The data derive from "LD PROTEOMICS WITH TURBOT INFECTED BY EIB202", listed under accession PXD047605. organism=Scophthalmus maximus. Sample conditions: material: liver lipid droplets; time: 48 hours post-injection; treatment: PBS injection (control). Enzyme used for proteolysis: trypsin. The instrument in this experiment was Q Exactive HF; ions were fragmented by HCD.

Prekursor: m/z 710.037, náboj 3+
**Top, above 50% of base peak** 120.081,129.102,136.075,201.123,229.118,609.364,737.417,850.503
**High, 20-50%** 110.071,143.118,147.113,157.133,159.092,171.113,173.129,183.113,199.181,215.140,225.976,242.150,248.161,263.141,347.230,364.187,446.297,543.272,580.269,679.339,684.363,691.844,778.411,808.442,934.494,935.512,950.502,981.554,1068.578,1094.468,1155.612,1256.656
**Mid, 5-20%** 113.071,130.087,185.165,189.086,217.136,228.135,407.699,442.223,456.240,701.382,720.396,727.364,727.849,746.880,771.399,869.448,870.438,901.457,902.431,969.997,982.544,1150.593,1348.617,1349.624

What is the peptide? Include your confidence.
LDPSTGLSTTSSMLQYVVTK
Chance of being right: 90%

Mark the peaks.
y1-18 129.102, y1-17 130.087, Y immonium 136.075, int(GL-28) 143.118, y1 147.113, int(GL) 171.113, int(ST) 189.086, a2 201.123, y4-17^2+ 215.140, b2 229.118, int(LQ) 242.150, y2 248.161, int(YV) 263.141, y3 347.230, y4 446.297, y5 609.364, b7 684.363, y6-17 720.396, y6 737.417, b8 771.399, y7 850.503, y18^2+ 950.502, y8 981.554, y9 1068.578, y10 1155.612, y11 1256.656

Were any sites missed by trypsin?
Zero missed sites.